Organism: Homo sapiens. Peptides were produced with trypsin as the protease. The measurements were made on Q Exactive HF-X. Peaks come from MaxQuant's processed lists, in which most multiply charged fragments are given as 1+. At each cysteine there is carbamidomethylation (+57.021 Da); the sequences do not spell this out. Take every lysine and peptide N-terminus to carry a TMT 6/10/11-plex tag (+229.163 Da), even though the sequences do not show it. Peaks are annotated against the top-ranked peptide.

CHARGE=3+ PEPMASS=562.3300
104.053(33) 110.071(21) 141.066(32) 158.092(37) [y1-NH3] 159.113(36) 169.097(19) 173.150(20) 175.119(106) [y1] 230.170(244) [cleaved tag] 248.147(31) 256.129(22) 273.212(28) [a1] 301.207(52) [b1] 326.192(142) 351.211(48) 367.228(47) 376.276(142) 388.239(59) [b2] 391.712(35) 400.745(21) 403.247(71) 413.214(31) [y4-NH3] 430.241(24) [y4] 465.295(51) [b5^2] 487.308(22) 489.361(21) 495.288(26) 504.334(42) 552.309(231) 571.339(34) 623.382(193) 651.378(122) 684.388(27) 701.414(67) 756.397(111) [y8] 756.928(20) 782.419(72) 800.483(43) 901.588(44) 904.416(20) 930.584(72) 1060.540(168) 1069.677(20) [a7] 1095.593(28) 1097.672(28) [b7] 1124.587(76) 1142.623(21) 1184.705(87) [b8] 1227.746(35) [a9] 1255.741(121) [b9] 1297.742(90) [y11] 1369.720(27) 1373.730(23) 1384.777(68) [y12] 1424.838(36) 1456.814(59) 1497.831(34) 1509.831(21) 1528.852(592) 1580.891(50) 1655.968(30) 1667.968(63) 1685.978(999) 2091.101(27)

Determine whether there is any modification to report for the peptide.
The answer is no.

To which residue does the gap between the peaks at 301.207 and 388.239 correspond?
The match is serine (S): gap 87.032, residue mass 87.032.

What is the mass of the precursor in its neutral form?
M = (m/z − 1.00728) × 3 = 1683.968 Da.

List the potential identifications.
* ASPSKPASAPASR (0.99)

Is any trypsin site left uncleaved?
The peptide contains none.

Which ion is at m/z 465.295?
m/z: 465.295 | Ion: b5^2 | Description: the first 5 residues (ASPSK), charge 2+

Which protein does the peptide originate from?
Microtubule-associated protein 4 (MAP4, P27816), residues 786 to 798.